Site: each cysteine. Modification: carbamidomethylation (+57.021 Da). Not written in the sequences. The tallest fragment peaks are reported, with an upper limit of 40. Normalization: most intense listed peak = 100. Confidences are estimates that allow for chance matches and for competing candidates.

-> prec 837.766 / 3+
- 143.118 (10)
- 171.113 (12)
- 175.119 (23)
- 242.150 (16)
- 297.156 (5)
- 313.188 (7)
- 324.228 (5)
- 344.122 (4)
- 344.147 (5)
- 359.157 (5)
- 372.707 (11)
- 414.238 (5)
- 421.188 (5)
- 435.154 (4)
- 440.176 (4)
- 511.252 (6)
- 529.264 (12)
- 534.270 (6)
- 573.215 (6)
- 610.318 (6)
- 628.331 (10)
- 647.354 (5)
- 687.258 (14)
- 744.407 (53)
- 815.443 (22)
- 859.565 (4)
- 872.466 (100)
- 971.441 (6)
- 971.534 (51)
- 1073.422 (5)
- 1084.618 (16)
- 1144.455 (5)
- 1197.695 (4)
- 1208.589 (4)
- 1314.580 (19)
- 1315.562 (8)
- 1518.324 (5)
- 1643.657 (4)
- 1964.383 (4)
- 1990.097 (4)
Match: AVAATDVNGDGLDDLLVGAPLLMDR (confidence 0.99)
Modified residues: none; Formula: C107H179N29O38S; Matched intensity: 85%; Backbone bonds with an ion: 17 of 24; Source protein: Integrin alpha-5 (ITGA5, P08648); Organism: Homo sapiens; Precursor neutral mass: 2510.276 Da
Peak labels: 143.118 a2; 171.113 b2; 175.119 y1; 242.150 b3; 313.188 b4; 324.228 int. PLL; 344.122 int. NGDG; 344.147 int. LDD; 359.157 int. AATD; 372.707 y6++; 414.238 b5; 421.188 y3; 511.252 b6-H2O; 529.264 b6; 534.270 y4; 610.318 b7-H2O; 628.331 b7; 647.354 y5; 744.407 y6; 815.443 y7; 872.466 y8; 971.441 b11; 971.534 y9; 1084.618 y10; 1197.695 y11; 1314.580 b14

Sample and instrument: The sample is from Homo sapiens. Recorded for this sample: clinical group: histologically normal; time: adult; material: urinary bladder; extract: basic reversed-phase peptide fractionation; method: basic reversed-phase fractionation, LTQ Orbitrap Elite; fraction: 15. The fragments were produced by HCD.